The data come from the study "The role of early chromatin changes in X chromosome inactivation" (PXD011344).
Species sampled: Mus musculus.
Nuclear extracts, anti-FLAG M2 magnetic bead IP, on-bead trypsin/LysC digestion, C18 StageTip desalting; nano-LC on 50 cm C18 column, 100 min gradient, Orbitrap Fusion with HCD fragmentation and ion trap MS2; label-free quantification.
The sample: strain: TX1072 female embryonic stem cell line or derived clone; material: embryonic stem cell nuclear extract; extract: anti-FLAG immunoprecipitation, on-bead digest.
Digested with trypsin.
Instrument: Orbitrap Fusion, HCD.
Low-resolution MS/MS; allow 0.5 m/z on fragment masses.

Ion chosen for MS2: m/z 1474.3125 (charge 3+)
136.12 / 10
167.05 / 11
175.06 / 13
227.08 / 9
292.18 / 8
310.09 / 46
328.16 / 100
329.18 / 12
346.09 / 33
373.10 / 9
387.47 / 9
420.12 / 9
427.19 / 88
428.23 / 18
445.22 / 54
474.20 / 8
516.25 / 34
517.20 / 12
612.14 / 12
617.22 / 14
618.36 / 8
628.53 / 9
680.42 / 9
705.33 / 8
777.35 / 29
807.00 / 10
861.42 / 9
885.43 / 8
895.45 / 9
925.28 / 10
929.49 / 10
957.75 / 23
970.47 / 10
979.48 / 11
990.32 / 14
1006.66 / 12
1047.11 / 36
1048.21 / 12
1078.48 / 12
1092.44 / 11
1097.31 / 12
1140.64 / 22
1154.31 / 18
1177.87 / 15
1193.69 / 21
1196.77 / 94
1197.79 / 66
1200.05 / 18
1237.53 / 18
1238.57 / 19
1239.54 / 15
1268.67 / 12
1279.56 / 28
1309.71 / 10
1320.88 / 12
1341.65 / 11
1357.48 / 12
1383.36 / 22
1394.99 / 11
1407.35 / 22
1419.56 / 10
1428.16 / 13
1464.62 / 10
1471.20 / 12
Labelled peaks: y1 +R 175.06, y4 +SSA 420.12, y7 +NEN 777.35, y9 +WD 1078.48, y10 +D 1193.69, y17++ 1047.11, y19++ +DV 1154.31, y24++ 1471.20, y31+++ 1268.67, b11 1238.57, b23++ 1357.48, y5-H2O 516.25, a7 705.33, y23++ or y12 1407.35, Y immonium 136.12, b11 M+1 1239.54
Peptide call: [Carbamyl]-TTTVATDYDNIEIQQQYSDVNNRWDVDDWDNENSSAR
P(correct): 0.35